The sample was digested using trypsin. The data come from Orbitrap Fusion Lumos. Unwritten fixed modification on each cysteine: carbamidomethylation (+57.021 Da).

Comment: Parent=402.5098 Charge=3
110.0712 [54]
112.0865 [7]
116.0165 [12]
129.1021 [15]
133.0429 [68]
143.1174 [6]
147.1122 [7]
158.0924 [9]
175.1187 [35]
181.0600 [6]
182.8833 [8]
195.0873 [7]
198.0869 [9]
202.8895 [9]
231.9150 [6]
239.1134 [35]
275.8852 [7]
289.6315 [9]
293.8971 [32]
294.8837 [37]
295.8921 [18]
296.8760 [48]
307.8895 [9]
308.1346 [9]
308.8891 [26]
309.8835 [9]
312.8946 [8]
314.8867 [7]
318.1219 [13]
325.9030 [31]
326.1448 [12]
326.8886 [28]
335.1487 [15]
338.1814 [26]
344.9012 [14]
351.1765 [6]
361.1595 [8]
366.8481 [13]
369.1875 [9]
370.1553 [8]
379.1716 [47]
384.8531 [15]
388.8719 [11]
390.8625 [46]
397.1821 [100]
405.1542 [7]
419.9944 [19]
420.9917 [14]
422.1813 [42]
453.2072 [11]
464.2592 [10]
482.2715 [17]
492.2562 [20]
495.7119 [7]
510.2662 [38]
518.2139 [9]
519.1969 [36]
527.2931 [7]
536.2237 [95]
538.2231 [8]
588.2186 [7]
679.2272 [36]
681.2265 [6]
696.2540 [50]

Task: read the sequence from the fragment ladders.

Neutral precursor mass: 1204.508 Da, from m/z 402.5098 at charge 3+.

The y series is read from the C-terminus and starts from water plus a proton (19.018):
y1 175.1187: +156.1009 = R
y2 335.1487: +160.0300 = C(+57.02)
y3 422.1813: +87.0326 = S
y4 536.2237: +114.0424 = N
y5 696.2540: +160.0303 = C(+57.02)
From the final y ion to the whole peptide (MH+): 509.26 = a gap, left open

Take a proton (1.007) as the start and read the b series from the N-terminus:
b2 239.1134: +238.1061 = perhaps H + T (order unknown)
b3 326.1448: +87.0314 = S
b4 397.1821: +71.0373 = A
b5 510.2662: +113.0841 = L/I

Putting the steps together: <238.1061>SALCNSCR. This is not a full sequence. Any L could be I.

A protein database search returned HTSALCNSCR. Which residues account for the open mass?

The gap of 238.1061 is HT, calculated 238.107.
Whole peptide: calculated 1204.508 Da, measured 1204.508.

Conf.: almost certain
What each peak is:
110.07 → imm(H)
112.09 → imm(R-NH3)
133.04 → imm(C(cam))
158.09 → y1-NH3+
175.12 → y1+
239.11 → b2+
308.13 → b3-H2O+
318.12 → y2-NH3+
326.14 → b3+
335.15 → y2+
369.19 → a4+
379.17 → b4-H2O+
397.18 → b4+
405.15 → y3-NH3+
422.18 → y3+
482.27 → a5+
492.26 → b5-H2O+
510.27 → b5+
518.21 → y4-H2O+
519.20 → y4-NH3+
536.22 → y4+
679.23 → y5-NH3+
696.25 → y5+